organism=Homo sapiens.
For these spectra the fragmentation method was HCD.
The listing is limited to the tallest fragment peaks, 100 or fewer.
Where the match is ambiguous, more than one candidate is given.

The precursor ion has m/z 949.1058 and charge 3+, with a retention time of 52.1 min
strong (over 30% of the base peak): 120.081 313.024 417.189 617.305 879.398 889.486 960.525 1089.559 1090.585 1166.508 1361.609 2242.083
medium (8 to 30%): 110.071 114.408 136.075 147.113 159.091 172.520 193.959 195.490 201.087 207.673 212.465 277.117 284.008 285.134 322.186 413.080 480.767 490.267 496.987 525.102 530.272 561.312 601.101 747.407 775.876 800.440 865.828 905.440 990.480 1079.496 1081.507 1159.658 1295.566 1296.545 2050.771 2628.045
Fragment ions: y3 at 417.189, y4 at 530.272, y5 at 617.305, y7 at 879.398, y9 at 1079.496, y10 at 1166.508, y11 at 1295.566, b3 at 322.186, b6 at 561.312, b8 at 747.407, b10 at 889.486, b11 at 960.525, b11^2 at 480.767, b12 at 1089.559, b16^2 at 775.876, b9-18 at 800.440, int(AE) at 201.087, int(EF) at 277.117, int(HF) at 285.134, immonium H at 110.071, immonium F at 120.081
Peptide: ALHPAAVSAAAEFENAESEADFSIHFN
P(correct): 99%
Also possible: none found
Calculated mass: 2844.2991 Da | Precursor error: -1.2 ppm | Matched intensity: 61% | Bond coverage: 13 of 26 | Neutral mass: 2844.296 Da | Order not fixed by the main ion series: A1-H3, P4-A6, V7-S8, F13-A16, E19-A20, D21-F22, H25-N27